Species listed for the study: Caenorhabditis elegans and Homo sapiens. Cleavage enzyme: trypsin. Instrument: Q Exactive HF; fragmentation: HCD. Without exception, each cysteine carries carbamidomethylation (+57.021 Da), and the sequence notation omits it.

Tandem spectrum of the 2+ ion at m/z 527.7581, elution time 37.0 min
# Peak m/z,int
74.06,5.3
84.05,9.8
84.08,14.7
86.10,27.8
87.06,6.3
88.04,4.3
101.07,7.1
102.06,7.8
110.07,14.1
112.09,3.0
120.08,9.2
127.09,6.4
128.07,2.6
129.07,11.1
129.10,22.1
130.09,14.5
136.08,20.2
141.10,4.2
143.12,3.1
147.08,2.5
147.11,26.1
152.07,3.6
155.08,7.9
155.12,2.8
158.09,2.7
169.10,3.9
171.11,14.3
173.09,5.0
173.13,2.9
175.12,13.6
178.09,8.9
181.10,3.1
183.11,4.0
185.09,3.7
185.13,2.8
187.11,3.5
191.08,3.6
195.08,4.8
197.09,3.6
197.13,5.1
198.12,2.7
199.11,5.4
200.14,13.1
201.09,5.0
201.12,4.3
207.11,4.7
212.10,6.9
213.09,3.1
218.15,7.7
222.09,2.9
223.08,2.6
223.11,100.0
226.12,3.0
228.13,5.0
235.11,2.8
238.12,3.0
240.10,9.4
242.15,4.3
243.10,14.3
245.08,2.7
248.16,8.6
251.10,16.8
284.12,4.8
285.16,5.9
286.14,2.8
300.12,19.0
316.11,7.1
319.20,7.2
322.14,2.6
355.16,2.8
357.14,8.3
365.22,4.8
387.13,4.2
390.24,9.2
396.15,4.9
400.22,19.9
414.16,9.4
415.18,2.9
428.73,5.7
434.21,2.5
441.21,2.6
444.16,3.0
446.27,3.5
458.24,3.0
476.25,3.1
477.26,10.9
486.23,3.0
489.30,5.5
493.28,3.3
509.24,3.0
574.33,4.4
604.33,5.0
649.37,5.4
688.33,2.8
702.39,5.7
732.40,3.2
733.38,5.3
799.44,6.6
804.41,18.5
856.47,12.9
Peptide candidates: {"SYAEDVAATK": "99%"}
Elemental formula: C45H71N11O18
Protein match: HMG (hmg-11, G5EEL9)
Location: 101-110
Protein's organism: Caenorhabditis elegans
Order taken from the database: S1-Y2
Fragment annotation:
- 147.11: y(1)
- 248.16: y(2)
- 319.20: y(3)
- 390.24: y(4)
- 489.30: y(5)
- 604.33: y(6)
- 733.38: y(7)
- 804.41: y(8)
- 251.10: b(2)
- 322.14: b(3)
- 129.10: y(1)-H2O
- 130.09: y(1)-NH3
- 223.11: a(2)
- 242.15: internal VAA
- 286.14: internal DVA
- 316.11: internal AED
- 415.18: internal AEDV
- 74.06: imm T
- 84.05: imm E-H2O
- 84.08: imm K-NH3
- 88.04: imm D
- 102.06: imm E
- 136.08: imm Y